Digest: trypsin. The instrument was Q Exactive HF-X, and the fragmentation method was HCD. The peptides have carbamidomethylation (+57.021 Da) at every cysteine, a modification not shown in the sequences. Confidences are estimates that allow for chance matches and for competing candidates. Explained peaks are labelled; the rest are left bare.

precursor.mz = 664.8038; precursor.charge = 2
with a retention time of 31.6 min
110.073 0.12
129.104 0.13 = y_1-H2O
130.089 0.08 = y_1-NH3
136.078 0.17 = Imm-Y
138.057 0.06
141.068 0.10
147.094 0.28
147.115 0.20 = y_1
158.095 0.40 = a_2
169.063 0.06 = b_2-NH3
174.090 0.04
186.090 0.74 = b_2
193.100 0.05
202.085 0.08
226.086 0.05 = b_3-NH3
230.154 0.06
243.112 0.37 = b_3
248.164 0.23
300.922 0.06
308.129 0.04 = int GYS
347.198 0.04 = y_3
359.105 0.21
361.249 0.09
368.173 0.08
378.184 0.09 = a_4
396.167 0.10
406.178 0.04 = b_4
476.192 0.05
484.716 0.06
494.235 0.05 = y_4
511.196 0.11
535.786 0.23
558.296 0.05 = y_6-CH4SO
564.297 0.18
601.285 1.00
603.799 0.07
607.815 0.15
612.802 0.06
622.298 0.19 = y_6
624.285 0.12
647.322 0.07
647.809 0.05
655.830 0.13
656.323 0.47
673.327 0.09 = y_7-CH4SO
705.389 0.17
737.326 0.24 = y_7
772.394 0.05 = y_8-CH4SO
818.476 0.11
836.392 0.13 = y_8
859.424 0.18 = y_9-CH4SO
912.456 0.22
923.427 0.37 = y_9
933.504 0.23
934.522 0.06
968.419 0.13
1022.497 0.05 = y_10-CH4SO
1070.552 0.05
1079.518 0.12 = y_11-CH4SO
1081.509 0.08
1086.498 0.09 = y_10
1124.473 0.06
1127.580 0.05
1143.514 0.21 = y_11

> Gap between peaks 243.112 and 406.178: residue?
The interval measures 163.066 and matches tyrosine (Y), residue mass 163.063.

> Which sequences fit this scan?
NAGYSVDGAM(+15.99)AEK (high, 99%)
Likely co-fragmented peptide: NSGHDISQELTK [z=2] - 202.085: b_2; 248.164: y_2; 361.249: y_3; 396.167: b_4; 511.196: b_5; 624.285: b_6; 705.389: y_6; 818.476: y_7; 933.504: y_8; 968.419: b_9; 1081.509: b_10; 1127.580: y_10